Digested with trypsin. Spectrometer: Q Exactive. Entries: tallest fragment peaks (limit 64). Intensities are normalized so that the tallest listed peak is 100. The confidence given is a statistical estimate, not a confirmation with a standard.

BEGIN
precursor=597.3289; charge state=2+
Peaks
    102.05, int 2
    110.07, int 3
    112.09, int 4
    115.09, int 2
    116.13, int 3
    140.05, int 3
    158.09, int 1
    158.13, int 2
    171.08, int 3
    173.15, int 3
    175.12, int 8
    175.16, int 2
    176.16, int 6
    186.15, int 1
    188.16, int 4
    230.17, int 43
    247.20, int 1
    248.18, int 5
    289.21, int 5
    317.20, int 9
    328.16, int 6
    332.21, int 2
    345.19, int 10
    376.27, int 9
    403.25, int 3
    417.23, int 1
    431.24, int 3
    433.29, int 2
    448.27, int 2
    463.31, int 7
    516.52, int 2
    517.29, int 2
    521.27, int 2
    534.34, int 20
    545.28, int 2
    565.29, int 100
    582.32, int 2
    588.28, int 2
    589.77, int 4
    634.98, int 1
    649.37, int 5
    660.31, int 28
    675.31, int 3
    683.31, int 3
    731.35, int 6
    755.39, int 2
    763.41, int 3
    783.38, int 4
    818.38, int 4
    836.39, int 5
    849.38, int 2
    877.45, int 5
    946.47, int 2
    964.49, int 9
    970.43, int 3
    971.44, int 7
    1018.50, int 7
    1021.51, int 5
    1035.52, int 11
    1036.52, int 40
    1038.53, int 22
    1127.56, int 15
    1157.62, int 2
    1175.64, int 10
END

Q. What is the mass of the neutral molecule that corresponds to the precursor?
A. Evaluating 2 × (m/z − 1.00728) gives 1192.643 Da.

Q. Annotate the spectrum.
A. 230.17 tag ion | 289.21 a1 | 317.20 b1 | 376.27 y1 | 403.25 a2 | 431.24 b2 | 463.31 y2 | 517.29 a3 | 534.34 y3 | 545.28 b3 | 649.37 y4 | 660.31 b4 | 731.35 b5 | 763.41 y5 | 818.38 b6 | 877.45 y6

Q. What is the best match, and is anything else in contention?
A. [+229.1629]-SNNDASK[+229.1629] (0.99)

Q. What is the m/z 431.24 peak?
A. The signal at m/z 431.24 is annotated b2: the first 2 residues (SN), charge 1+.